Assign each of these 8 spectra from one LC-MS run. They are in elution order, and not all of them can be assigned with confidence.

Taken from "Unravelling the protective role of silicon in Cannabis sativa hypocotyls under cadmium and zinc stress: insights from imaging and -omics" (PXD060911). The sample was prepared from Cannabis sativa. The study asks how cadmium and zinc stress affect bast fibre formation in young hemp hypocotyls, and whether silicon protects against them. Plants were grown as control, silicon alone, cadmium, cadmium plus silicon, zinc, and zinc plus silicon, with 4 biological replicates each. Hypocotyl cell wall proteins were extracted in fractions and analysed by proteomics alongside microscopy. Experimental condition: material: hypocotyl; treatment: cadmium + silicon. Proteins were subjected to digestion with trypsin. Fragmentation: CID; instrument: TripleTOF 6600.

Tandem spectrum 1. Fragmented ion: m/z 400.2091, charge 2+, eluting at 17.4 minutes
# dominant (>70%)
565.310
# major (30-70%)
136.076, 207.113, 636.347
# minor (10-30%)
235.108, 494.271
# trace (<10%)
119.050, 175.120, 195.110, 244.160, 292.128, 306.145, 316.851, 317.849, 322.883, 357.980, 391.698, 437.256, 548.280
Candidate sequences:
1) YAAGYVR - near certain
Residues the ladder does not order: Y5-V6
Ion assignments: 175.120 y1+ +R | 437.256 y3+ +YV | 494.271 y4+ +G | 565.310 y5+ +A | 636.347 y6+ +A | 235.108 b2+ +YA | 306.145 b3+ +A | 548.280 y5-NH3+ | 207.113 a2+ | 391.698 precursor-NH3++ | 292.128 int. AGY | 136.076 Y immonium

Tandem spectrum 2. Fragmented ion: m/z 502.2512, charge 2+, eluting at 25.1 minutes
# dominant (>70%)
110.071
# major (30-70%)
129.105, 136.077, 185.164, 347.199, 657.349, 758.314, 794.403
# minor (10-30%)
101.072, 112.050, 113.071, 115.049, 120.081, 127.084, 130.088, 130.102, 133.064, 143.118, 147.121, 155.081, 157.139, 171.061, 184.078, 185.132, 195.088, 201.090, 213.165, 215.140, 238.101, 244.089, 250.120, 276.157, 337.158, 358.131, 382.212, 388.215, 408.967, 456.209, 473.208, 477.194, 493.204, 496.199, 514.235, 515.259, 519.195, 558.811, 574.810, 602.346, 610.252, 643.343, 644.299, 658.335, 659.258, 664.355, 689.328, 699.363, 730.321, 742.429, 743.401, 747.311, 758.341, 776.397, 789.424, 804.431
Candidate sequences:
1) HGWDYVVK - likely
Ion assignments: 195.088 b2+ +HG | 496.199 b4+ +WD | 659.258 b5+ +Y | 758.314 b6+ +V | 130.088 y1-NH3+ | 110.071 H immonium | 136.077 Y immonium

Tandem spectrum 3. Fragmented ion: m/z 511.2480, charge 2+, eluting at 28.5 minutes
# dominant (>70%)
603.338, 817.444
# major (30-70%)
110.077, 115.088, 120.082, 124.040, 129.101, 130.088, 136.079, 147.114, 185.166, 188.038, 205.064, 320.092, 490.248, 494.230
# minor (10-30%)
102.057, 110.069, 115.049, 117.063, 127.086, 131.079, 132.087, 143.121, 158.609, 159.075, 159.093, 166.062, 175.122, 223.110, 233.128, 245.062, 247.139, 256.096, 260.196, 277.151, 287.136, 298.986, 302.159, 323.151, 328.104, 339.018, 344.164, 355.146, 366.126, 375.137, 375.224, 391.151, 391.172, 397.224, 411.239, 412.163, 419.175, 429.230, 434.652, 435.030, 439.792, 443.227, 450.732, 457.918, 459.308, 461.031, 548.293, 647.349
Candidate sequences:
1) GM(ox)DVIDDIK - near certain
Residues the ladder does not order: G1-M2
Ion assignments: 147.114 y1+ +K | 260.196 y2+ +I | 375.224 y3+ +D | 490.248 y4+ +D | 603.338 y5+ +I | 817.444 y7+ +DV | 205.064 b2+ +GM(ox) | 320.092 b3+ +D | 129.101 y1-H2O+ | 130.088 y1-NH3+ | 256.096 b3-CH4SO+

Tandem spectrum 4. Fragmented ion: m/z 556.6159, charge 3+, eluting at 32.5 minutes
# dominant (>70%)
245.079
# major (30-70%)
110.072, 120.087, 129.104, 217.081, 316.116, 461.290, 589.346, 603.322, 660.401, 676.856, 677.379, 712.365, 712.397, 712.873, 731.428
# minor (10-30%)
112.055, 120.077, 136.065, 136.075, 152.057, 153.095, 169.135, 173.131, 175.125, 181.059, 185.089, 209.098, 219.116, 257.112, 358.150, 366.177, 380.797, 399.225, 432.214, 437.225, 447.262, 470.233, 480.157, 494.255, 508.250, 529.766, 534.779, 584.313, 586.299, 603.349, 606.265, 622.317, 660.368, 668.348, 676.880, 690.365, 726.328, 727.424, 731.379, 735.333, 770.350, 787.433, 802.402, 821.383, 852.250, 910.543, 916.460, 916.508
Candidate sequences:
1) DEAFFAANAAAQASRK - near certain
Residues the ladder does not order: D1-E2, F5-A7, N8-A9, A13-K16
Ion assignments: 461.290 y4+ | 589.346 y5+ +Q | 660.368 y6+ +A | 731.428 y7+ +A | 916.508 y9+ +NA | 603.322 y12++ +FAA | 676.856 y13++ +F | 712.365 y14++ +A | 245.079 b2+ +DE | 316.116 b3+ +A | 129.104 y1-H2O+ | 668.348 y13-NH3++ | 217.081 a2+ | 712.873 y14++ 13C

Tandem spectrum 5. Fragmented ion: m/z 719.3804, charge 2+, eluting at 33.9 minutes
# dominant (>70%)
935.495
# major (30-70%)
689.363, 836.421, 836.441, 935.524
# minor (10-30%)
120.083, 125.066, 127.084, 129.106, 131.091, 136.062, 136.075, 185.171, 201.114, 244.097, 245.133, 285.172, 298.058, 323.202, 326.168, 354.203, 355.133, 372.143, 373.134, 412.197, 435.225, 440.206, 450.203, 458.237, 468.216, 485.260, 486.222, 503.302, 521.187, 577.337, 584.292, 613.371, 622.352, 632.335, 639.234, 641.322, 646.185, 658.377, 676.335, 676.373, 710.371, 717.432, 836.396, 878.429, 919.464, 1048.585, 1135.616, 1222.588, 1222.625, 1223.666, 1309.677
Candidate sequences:
1) QSSSIVFGEAAVSR - near certain
Residues the ladder does not order: A10-R14
Ion assignments: 503.302 y5+ | 632.335 y6+ +E | 689.363 y7+ +G | 836.421 y8+ +F | 935.495 y9+ +V | 1048.585 y10+ +I | 1135.616 y11+ +S | 1222.625 y12+ +S | 1309.677 y13+ +S | 373.134 b4-NH3+ | 486.222 b5-NH3+ | 710.371 precursor-H2O++ | 120.083 F immonium

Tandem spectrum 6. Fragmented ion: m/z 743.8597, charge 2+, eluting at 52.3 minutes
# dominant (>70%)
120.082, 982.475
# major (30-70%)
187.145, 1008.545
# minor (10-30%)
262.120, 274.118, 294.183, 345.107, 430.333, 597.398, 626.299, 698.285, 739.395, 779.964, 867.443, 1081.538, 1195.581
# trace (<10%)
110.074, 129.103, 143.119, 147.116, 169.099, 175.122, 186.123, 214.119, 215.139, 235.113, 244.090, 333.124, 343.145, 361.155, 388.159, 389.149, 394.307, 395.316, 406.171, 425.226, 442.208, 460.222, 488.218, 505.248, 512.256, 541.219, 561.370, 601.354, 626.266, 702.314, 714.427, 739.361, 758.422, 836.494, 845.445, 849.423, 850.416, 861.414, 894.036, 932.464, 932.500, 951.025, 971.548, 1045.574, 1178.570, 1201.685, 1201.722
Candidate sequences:
1) GSFNVDQLNSMFK - near certain
Protein match: Peroxidase (A0A803PEE8) | Residues the ladder does not order: G1-F3, Q7-L8
Ion assignments: 147.116 y1+ +K | 294.183 y2+ +F | 425.226 y3+ +M | 512.256 y4+ +S | 626.299 y5+ +N | 867.443 y7+ +QL | 982.475 y8+ +D | 1081.538 y9+ +V | 1195.581 y10+ +N | 406.171 b4+ | 861.414 b8+ | 129.103 y1-H2O+ | 850.416 y7-NH3+ | 274.118 b3-H2O+ | 388.159 b4-H2O+ | 389.149 b4-NH3+ | 488.218 b5-NH3+ | 186.123 int. NV-CO | 214.119 int. NV | 262.120 int. FN | 333.124 int. NSM | 120.082 F immonium

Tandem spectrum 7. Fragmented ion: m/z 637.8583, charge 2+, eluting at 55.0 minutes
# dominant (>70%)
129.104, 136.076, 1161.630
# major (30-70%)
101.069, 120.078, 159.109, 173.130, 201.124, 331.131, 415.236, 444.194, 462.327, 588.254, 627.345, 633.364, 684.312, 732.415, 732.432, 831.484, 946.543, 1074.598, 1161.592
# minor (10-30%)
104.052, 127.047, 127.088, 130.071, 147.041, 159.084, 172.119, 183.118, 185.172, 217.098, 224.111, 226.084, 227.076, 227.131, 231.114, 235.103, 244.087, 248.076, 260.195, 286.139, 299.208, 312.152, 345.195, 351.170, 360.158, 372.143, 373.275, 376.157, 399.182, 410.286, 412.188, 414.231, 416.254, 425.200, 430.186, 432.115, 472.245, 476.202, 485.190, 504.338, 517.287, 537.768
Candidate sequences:
1) ISQDVVEMLLK - near certain
Residues the ladder does not order: E7-M8, L10-K11
Ion assignments: 260.195 y2+ +LK | 373.275 y3+ +L | 633.364 y5+ +EM | 732.432 y6+ +V | 831.484 y7+ +V | 416.254 y7++ | 946.543 y8+ +D | 1074.598 y9+ +Q | 1161.630 y10+ +S | 201.124 b2+ +IS | 129.104 y1-H2O+ | 312.152 b3-NH3+ | 173.130 a2+ | 360.158 int. VEM | 104.052 M immonium

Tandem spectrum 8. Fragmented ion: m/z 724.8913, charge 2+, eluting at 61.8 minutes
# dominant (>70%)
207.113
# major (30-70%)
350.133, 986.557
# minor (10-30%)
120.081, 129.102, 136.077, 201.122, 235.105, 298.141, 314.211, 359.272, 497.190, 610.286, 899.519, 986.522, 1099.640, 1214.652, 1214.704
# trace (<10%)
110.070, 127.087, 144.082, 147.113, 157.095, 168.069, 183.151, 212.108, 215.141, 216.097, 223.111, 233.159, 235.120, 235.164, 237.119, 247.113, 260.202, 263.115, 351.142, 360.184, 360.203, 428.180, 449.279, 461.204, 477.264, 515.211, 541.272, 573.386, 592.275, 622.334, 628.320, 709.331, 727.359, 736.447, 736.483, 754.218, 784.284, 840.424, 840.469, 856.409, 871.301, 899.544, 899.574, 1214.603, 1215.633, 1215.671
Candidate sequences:
1) SFDLSYYTLVLK - near certain
Residues the ladder does not order: S1-F2, T8-L9
Ion assignments: 147.113 y1+ +K | 260.202 y2+ +L | 359.272 y3+ +V | 573.386 y5+ +TL | 736.447 y6+ +Y | 899.519 y7+ +Y | 986.557 y8+ +S | 1099.640 y9+ +L | 1214.652 y10+ +D | 235.105 b2+ +SF | 350.133 b3+ +D | 129.102 y1-H2O+ | 207.113 a2+ | 201.122 int. LS | 428.180 int. YYT | 515.211 int. SYYT | 120.081 F immonium | 136.077 Y immonium